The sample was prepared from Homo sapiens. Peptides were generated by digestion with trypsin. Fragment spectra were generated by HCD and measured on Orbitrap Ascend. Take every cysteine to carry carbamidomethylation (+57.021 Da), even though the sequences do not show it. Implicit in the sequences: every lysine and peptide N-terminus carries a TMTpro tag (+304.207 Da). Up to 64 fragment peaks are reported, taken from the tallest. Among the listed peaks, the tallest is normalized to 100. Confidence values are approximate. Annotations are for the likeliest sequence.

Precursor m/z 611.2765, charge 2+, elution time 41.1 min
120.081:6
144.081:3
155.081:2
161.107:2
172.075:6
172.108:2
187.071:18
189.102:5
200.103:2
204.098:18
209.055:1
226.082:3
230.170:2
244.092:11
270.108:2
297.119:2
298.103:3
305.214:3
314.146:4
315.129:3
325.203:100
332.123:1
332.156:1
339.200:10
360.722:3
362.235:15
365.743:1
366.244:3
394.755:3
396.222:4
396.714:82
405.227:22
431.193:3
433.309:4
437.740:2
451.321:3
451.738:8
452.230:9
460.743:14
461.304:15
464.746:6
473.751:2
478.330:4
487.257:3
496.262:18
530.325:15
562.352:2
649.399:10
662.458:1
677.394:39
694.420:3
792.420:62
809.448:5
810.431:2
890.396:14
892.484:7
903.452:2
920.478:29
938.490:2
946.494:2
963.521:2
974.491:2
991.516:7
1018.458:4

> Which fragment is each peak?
{"y2 +AN": 204.098, "y3 +Q": 332.156, "b1 +G": 362.235, "b2 +V": 461.304, "b5 +S[Phospho]FD": 890.396, "b6 +Q": 1018.458, "y2-NH3": 187.071, "y3-H2O": 314.146, "y3-NH3": 315.129, "b3-H3PO4": 530.325, "b4-H3PO4": 677.394, "b5-H3PO4": 792.420, "b6-H3PO4": 920.478, "b7-H3PO4": 991.516, "a2": 433.309, "imm. F": 120.081, "cleaved tag": 305.214}

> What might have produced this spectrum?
{"GVS[Phospho]FDQAN": 0.99}